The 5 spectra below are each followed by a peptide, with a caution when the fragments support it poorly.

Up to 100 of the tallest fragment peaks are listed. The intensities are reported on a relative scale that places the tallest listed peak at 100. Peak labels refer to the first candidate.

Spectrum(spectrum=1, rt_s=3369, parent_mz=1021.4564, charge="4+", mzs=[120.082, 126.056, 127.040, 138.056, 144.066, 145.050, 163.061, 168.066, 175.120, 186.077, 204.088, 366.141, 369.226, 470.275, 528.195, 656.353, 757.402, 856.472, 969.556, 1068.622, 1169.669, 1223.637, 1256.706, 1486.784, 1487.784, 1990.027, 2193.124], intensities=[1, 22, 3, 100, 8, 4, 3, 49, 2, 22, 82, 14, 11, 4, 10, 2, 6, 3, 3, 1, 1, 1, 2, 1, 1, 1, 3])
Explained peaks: 138.06 -> ox HexNAc fragment, 204.09 -> ox HexNAc, 168.07 -> ox HexNAc-2H2O, 186.08 -> ox HexNAc-H2O, 366.14 -> ox HexHexNAc, 369.23 -> y3, 528.20 -> ox Hex2HexNAc, 144.07 -> ox HexNAc fragment, 757.40 -> y6, 470.28 -> y4, 856.47 -> y7, 969.56 -> y8, 2193.12 -> Y1, 175.12 -> y1, 656.35 -> y5, 1256.71 -> y11, 120.08 -> Imm-F, 1068.62 -> y9, 1990.03 -> Y0, 1487.78 -> y13+i, 1169.67 -> y10, 1486.78 -> y13
Peptide: FINETESTVIVTWTPPR, glycosylated (about 2093 Da of glycan, composition uncertain)
Confidence: 0.90

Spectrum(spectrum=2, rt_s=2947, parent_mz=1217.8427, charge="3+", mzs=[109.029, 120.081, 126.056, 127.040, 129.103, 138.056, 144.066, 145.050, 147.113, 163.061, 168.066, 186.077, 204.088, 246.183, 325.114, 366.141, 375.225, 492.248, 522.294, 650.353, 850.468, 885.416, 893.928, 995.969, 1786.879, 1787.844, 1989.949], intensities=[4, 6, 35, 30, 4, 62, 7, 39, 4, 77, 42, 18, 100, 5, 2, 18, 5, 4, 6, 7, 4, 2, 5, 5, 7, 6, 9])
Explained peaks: 204.09 -> ox HexNAc, 138.06 -> ox HexNAc fragment, 168.07 -> ox HexNAc-2H2O, 186.08 -> ox HexNAc-H2O, 366.14 -> ox HexHexNAc, 1989.95 -> Y1, 144.07 -> ox HexNAc fragment, 650.35 -> y5, 120.08 -> Imm-F, 522.29 -> y4, 246.18 -> y2, 375.23 -> y3, 893.93 -> Y0²⁺, 147.11 -> y1, 129.10 -> y1-H2O, 850.47 -> y7
Peptide: FSDGLESNSSIQFEVK carrying about 1865 Da of N-glycan of unsettled composition
Confidence: 0.90

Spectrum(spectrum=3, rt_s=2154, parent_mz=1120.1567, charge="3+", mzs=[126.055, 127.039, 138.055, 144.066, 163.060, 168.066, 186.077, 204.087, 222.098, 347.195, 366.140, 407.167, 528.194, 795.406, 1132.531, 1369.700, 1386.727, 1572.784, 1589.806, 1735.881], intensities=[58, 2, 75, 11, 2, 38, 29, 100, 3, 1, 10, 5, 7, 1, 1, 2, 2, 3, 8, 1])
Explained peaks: nothing assigned
Peptide: unidentified

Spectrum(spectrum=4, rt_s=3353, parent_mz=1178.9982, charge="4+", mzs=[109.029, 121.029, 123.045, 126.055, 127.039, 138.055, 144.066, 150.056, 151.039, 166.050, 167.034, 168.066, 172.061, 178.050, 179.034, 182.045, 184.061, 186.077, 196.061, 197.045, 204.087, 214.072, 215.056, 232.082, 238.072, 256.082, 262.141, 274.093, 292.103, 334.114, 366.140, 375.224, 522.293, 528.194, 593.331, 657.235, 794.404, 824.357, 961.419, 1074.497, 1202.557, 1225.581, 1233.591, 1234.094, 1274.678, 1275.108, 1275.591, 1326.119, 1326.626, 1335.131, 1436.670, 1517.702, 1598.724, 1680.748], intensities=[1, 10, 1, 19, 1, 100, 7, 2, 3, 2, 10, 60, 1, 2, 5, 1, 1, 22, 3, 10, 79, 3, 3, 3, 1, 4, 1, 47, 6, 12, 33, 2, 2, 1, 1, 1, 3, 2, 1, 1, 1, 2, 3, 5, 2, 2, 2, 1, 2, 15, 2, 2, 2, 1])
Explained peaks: 138.06 -> ox HexNAc fragment, 204.09 -> ox HexNAc, 168.07 -> ox HexNAc-2H2O, 274.09 -> ox NeuAc-H2O, 366.14 -> ox HexHexNAc, 186.08 -> ox HexNAc-H2O, 1335.13 -> Y1²⁺, 144.07 -> ox HexNAc fragment, 292.10 -> ox NeuAc, 1234.09 -> Y0²⁺+i, 1233.59 -> Y0²⁺, 794.40 -> y7, 522.29 -> y4, 1436.67 -> Y2²⁺, 1598.72 -> Y4²⁺, 1517.70 -> Y3²⁺, 375.22 -> y3, 824.36 -> b6, 657.24 -> ox HexHexNAcNeuAc, 1074.50 -> b8, 528.19 -> ox Hex2HexNAc, 961.42 -> b7, 593.33 -> y5, 1202.56 -> b9, 262.14 -> y2
Peptide: WEEELHHLQEQN[+2245.7990]VSNAFLDK selected as M+1
Confidence: 0.90

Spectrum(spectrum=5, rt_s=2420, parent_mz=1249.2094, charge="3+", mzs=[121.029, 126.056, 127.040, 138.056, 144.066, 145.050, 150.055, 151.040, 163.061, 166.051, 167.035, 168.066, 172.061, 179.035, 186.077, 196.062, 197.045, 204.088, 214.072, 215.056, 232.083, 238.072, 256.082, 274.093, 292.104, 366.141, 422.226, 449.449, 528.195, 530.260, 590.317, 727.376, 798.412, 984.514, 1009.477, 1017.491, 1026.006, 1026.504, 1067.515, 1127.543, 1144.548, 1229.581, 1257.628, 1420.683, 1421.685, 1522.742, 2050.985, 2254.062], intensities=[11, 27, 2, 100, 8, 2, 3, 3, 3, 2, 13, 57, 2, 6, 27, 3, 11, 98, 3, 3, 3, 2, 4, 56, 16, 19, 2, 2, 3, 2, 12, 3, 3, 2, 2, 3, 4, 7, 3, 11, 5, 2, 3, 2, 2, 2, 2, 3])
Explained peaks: 138.06 -> ox HexNAc fragment, 204.09 -> ox HexNAc, 168.07 -> ox HexNAc-2H2O, 274.09 -> ox NeuAc-H2O, 186.08 -> ox HexNAc-H2O, 366.14 -> ox HexHexNAc, 292.10 -> ox NeuAc, 590.32 -> y6, 1127.54 -> Y1²⁺, 144.07 -> ox HexNAc fragment, 1026.50 -> Y0²⁺+i, 1144.55 -> y11, 1026.01 -> Y0²⁺, 2254.06 -> Y1, 798.41 -> y8, 727.38 -> y7, 1257.63 -> y12, 528.20 -> ox Hex2HexNAc, 1421.69 -> y13+i, 984.51 -> y10, 1420.68 -> y13, 530.26 -> b5, 422.23 -> y4, 2050.99 -> Y0
Peptide: SSLNQTYIC[+57.0215]SVAHPASSTK, glycosylated (about 1695 Da of glycan, composition uncertain)
Confidence: 0.90

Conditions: Sampled organism(s): Equus caballus. Enzymatic digestion was performed using trypsin. Spectra were acquired on Q Exactive.